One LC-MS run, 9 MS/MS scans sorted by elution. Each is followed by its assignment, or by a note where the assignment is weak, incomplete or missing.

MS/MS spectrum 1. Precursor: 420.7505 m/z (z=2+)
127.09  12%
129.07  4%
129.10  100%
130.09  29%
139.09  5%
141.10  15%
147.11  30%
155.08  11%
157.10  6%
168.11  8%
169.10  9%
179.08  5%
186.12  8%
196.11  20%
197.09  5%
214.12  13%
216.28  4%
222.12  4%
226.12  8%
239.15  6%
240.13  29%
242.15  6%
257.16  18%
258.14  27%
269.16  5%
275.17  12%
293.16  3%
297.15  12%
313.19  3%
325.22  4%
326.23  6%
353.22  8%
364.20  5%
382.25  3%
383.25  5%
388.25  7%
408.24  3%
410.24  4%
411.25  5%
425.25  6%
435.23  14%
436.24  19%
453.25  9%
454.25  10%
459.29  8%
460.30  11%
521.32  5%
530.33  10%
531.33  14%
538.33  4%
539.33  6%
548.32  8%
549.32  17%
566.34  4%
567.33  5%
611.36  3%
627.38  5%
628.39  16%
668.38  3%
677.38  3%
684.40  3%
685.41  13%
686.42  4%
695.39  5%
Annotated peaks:
m/z 147.11: y(1)+ +K
m/z 275.17: y(2)+ +Q
m/z 388.25: y(3)+ +I
m/z 459.29: y(4)+ +A
m/z 530.33: y(5)+ +A
m/z 627.38: y(6)+ +P
m/z 684.40: y(7)+ +G
m/z 157.10: b(1)+ +[Formyl]-K
m/z 214.12: b(2)+ +G
m/z 453.25: b(5)+ +PAA
m/z 130.09: y(1)-NH3+
m/z 257.16: y(2)-H2O+
m/z 258.14: y(2)-NH3+
m/z 196.11: b(2)-H2O+
m/z 197.09: b(2)-NH3+
m/z 293.16: b(3)-H2O+
m/z 364.20: b(4)-H2O+
m/z 435.23: b(5)-H2O+
m/z 548.32: b(6)-H2O+
m/z 129.10: a(1)+
m/z 186.12: a(2)+
m/z 425.25: a(5)+
m/z 127.09: GP-CO internal
m/z 141.10: PA-CO internal
m/z 155.08: GP internal
m/z 169.10: PA internal
m/z 226.12: GPA internal
m/z 240.13: PAA internal
m/z 242.15: IQ internal
m/z 297.15: GPAA internal
m/z 313.19: AIQ internal
m/z 353.22: PAAI internal
Best hit: [Formyl]-KGPAAIQK [90%]
Mass error: -0.1 ppm
Bonds covered: 7 of 7
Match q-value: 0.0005
Protein's organism: Homo sapiens

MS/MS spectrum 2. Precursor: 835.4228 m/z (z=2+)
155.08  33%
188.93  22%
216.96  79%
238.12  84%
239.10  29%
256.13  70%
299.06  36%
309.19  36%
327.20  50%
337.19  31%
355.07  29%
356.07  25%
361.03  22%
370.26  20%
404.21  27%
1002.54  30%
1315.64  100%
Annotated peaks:
m/z 1002.54: y(9)+
m/z 1315.64: y(12)+ +PTD
m/z 155.08: b(2)+ +PG
m/z 256.13: b(3)+ +T
m/z 238.12: b(3)-H2O+
m/z 337.19: b(4)-H2O+
Best hit: PGTVPTDVEQATGLER [90%]
Mass error: -0.5 ppm
Bonds covered: 4 of 15
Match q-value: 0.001
Protein's organism: Aspergillus fumigatus

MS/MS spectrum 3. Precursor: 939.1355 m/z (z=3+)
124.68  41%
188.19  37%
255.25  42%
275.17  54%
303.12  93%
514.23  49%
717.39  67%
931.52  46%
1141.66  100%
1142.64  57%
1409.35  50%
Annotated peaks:
m/z 275.17: y(2)+ +QK
m/z 717.39: y(6)+
m/z 931.52: y(8)+ +TL
m/z 1141.66: y(10)+ +PL
Best hit: TGTSSGVVDQGTAPSEEAPLTLSQQVQK [60%]

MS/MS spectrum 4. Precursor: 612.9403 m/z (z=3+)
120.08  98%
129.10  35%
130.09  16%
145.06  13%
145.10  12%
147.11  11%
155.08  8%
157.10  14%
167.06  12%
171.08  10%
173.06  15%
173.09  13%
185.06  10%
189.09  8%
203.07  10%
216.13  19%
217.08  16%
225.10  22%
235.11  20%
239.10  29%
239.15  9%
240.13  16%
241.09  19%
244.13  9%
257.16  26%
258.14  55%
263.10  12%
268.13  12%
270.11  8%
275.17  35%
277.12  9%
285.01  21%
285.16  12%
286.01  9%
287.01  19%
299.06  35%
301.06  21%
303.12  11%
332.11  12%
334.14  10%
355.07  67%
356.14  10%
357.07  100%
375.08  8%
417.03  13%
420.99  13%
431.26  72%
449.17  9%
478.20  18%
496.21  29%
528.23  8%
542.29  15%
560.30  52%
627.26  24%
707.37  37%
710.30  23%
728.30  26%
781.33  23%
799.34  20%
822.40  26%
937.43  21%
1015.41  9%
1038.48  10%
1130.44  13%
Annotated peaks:
m/z 147.11: y(1)+ +K
m/z 275.17: y(2)+ +Q
m/z 431.26: y(4)+ +GV
m/z 560.30: y(5)+ +E
m/z 707.37: y(6)+ +F
m/z 822.40: y(7)+ +D
m/z 937.43: y(8)+ +D
m/z 1038.48: y(9)+ +T
m/z 173.06: b(2)+ +N[Deamidated]G
m/z 496.21: b(5)+ +VSH
m/z 627.26: b(6)+ +M
m/z 728.30: b(7)+ +T
m/z 799.34: b(8)+ +A
m/z 1015.41: b(10)+ +TD
m/z 1130.44: b(11)+ +D
m/z 129.10: y(1)-H2O+
m/z 130.09: y(1)-NH3+
m/z 257.16: y(2)-H2O+
m/z 258.14: y(2)-NH3+
m/z 542.29: y(5)-H2O+
m/z 478.20: b(5)-H2O+
m/z 710.30: b(7)-H2O+
m/z 356.14: b(7)-NH3++
m/z 781.33: b(8)-H2O+
m/z 145.06: a(2)+
m/z 244.13: a(3)+
m/z 145.10: TA-CO internal
m/z 155.08: TA-H2O internal
m/z 157.10: GV internal
m/z 173.09: TA internal
m/z 189.09: TD-CO internal
m/z 217.08: TD internal
m/z 225.10: SH internal
m/z 235.11: DF-CO internal
m/z 263.10: DF internal
m/z 277.12: FE internal
m/z 285.16: GVQ internal
m/z 332.11: TDD internal
m/z 334.14: FEG internal
m/z 449.17: DFEG internal
m/z 120.08: Imm-F
Best hit: N[Deamidated]GVSHMTATDDFEGVQK [99%]
Mass error: -0.3 ppm
Bonds covered: 12 of 16
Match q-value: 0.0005
Protein's organism: Aspergillus fumigatus

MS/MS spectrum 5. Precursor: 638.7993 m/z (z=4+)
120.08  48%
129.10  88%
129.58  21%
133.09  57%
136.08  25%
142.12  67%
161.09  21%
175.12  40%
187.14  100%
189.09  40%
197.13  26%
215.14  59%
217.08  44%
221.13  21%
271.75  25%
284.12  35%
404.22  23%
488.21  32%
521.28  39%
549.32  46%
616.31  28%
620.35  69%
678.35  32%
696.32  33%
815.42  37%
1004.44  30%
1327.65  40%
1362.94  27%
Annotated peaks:
m/z 175.12: y(1)+ +R
m/z 549.32: y(4)+ +LNF
m/z 678.35: y(5)+ +E
m/z 815.42: y(6)+ +H
m/z 696.32: y(12)++
m/z 215.14: b(2)+ +IT
m/z 1327.65: y(12)-CH4SO+
m/z 197.13: b(2)-H2O+
m/z 187.14: a(2)+
m/z 284.12: PGE internal
m/z 616.31: PGEGFK internal
m/z 120.08: Imm-F
Best hit: ITSEDPGEGFKPSSGTM[Oxidation]HELNFR [75%]; or ITSEDPGEGFKP[Oxidation]SSGTMHELNFR [5%]; or ITSEDP[Oxidation]GEGFKPSSGTMHELNFR [5%]
Positional isomers that this scan does not fully resolve.
Protein's organism: Aspergillus fumigatus

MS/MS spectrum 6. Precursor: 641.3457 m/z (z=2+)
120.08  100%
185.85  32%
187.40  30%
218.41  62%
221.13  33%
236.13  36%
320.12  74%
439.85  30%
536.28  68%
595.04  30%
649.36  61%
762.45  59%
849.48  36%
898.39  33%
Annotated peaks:
m/z 536.28: y(4)+
m/z 649.36: y(5)+ +L
m/z 762.45: y(6)+ +I
m/z 849.48: y(7)+ +S
m/z 320.12: b(3)+ +FGD
m/z 120.08: Imm-F
Best hit: FGDLSILPTRY [99%]
Mass error: +0.3 ppm
Bonds covered: 5 of 10
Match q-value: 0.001
Protein's organism: Aspergillus fumigatus

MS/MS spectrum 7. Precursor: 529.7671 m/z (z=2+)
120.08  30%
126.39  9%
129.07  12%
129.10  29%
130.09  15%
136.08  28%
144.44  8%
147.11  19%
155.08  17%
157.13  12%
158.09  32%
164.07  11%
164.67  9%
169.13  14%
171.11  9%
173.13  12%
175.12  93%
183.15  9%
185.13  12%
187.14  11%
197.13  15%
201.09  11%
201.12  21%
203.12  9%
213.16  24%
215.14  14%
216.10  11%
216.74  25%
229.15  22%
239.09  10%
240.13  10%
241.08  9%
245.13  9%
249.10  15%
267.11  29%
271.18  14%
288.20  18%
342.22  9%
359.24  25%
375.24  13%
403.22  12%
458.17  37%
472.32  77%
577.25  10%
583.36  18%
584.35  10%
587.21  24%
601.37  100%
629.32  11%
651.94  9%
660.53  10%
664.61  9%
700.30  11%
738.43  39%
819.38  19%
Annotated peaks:
m/z 175.12: y(1)+ +R
m/z 288.20: y(2)+ +L
m/z 359.24: y(3)+ +A
m/z 472.32: y(4)+ +L
m/z 601.37: y(5)+ +E
m/z 738.43: y(6)+ +H
m/z 458.17: b(3)+ +[Formyl]-YEH
m/z 587.21: b(4)+ +E
m/z 700.30: b(5)+ +L
m/z 158.09: y(1)-NH3+
m/z 271.18: y(2)-NH3+
m/z 583.36: y(5)-H2O+
m/z 164.07: a(1)+
m/z 157.13: LA-CO internal
m/z 185.13: LA internal
m/z 249.10: EH-H2O internal
m/z 267.11: EH internal
m/z 136.08: Imm-Y
Best hit: [Formyl]-YEHELALR [90%]
Mass error: +0.4 ppm
Bonds covered: 6 of 7
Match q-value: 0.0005
Protein's organism: Homo sapiens

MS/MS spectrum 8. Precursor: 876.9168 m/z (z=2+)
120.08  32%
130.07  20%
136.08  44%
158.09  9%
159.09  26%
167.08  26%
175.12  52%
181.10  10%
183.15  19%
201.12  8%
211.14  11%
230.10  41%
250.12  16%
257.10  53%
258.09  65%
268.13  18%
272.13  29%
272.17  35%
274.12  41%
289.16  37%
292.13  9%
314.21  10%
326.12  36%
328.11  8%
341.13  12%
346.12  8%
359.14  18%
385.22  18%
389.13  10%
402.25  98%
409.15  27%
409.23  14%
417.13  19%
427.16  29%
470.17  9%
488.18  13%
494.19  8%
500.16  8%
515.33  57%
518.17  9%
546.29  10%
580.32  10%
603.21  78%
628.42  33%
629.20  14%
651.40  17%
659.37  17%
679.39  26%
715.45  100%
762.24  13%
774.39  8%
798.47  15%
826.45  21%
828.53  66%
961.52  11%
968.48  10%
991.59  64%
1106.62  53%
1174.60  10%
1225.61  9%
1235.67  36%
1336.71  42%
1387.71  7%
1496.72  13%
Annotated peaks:
m/z 175.12: y(1)+ +R
m/z 289.16: y(2)+ +N
m/z 402.25: y(3)+ +L
m/z 515.33: y(4)+ +I
m/z 628.42: y(5)+ +L
m/z 715.45: y(6)+ +S
m/z 828.53: y(7)+ +L
m/z 991.59: y(8)+ +Y
m/z 1106.62: y(9)+ +D
m/z 1235.67: y(10)+ +E
m/z 1336.71: y(11)+ +T
m/z 257.10: b(2)+ +[Formyl]-MP
m/z 417.13: b(3)+ +C[Carbamidomethyl]
m/z 518.17: b(4)+ +T
m/z 762.24: b(6)+ +ED
m/z 158.09: y(1)-NH3+
m/z 272.13: y(2)-NH3+
m/z 385.22: y(3)-NH3+
m/z 500.16: b(4)-H2O+
m/z 629.20: b(5)-H2O+
m/z 389.13: a(3)+
m/z 201.12: LS internal
m/z 230.10: PC[Carbamidomethyl]-CO internal
m/z 258.09: PC[Carbamidomethyl] internal
m/z 314.21: LSL internal
m/z 328.11: TED-H2O internal
m/z 341.13: PC[Carbamidomethyl]T-H2O internal
m/z 346.12: TED internal
m/z 359.14: PC[Carbamidomethyl]T internal
m/z 488.18: PC[Carbamidomethyl]TE internal
m/z 603.21: PC[Carbamidomethyl]TED internal
m/z 136.08: Imm-Y
Best hit: [Formyl]-MPC[Carbamidomethyl]TEDYLSLILNR [75%]

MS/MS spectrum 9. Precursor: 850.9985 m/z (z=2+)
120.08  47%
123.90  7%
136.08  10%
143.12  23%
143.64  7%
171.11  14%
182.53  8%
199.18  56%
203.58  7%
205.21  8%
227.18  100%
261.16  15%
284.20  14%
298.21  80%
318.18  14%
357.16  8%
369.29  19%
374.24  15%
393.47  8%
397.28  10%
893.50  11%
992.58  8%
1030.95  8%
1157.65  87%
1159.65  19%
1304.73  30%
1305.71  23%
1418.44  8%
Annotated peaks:
m/z 1157.65: y(10)+
m/z 1304.73: y(11)+ +F
m/z 227.18: b(2)+ +LL
m/z 298.21: b(3)+ +A
m/z 397.28: b(4)+ +V
m/z 318.18: y(3)-H2O+
m/z 199.18: a(2)+
m/z 369.29: a(4)+
m/z 143.12: AV-CO internal
m/z 171.11: AV internal
m/z 284.20: LAV internal
m/z 357.16: PC[Carbamidomethyl]V internal
m/z 120.08: Imm-F
Best hit: LLAVFPC[Carbamidomethyl]VLRPVAVF [80%]

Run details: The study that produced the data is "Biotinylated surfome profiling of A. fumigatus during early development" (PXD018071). The sample was obtained from Aspergillus fumigatus CEA10. Sample details: strain: CEA10; extract: SDS buffer extract. Digestion protease: trypsin. Measured on Q Exactive HF.